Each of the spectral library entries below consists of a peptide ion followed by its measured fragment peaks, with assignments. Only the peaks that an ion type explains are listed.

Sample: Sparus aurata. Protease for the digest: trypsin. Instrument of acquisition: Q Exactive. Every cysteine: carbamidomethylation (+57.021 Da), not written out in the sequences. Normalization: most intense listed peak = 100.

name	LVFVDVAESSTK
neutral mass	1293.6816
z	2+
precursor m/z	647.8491
     Peak       m/z    I(rel)     label
        1   102.055        22 immonium E
        2   120.080       100 immonium F
        3   129.102        46    y1-H2O
        4   130.085        24    y1-NH3
        5   147.112        34        y1
        6   185.164        85        a2
        7   213.158        48        b2
        8   219.148        46 internal VF-CO
        9   247.142        18 internal VF
       10   360.225        11        b3
       11   422.221        12        y4
       12   551.265         9        y5
       13   622.299        17        y6
       14   721.365        20        y7
       15   836.392        47        y8
       16   935.461        25        y9
       17  1082.527        39       y10
$$$$
Match confidence: very strong